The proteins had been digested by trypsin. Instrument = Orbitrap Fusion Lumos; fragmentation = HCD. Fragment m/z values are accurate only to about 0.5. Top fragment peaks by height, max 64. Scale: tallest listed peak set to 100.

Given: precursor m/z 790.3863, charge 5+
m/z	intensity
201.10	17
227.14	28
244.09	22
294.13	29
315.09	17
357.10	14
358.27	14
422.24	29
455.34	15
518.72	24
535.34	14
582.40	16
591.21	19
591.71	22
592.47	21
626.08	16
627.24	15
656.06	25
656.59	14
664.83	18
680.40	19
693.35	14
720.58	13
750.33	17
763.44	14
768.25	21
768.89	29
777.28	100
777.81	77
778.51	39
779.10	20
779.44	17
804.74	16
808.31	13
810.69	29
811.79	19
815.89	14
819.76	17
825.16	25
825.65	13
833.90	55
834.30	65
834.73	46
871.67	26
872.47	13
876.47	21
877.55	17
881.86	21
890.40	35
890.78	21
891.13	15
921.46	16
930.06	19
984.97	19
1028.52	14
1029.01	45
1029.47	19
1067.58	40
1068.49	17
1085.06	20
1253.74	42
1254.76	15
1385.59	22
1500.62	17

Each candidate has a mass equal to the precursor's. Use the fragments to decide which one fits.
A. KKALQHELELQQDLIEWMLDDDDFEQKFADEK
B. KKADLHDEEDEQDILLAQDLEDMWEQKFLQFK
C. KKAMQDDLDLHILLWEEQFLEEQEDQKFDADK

Option B, KKADLHDEEDEQDILLAQDLEDMWEQKFLQFK. Matched b and y ions per candidate: 5 for A, 19 for B and 4 for C.

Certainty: almost certain
Matched peaks: 294.13 [y2]; 422.24 [y3]; 535.34 [y4]; 591.21 [b10(2+)]; 656.06 [b11(2+)]; 693.35 [b6]; 750.33 [y11(2+)]; 777.28 [b13(2+)]; 808.31 [b7]; 834.30 [b14(2+)]; 871.67 [y13(2+)]; 890.40 [b15(2+)]; 1028.52 [y16(2+)]; 1067.58 [y8]; 1068.49 [y8 isotope]; 1085.06 [y17(2+)]; 1253.74 [y9]; 1254.76 [y9 isotope]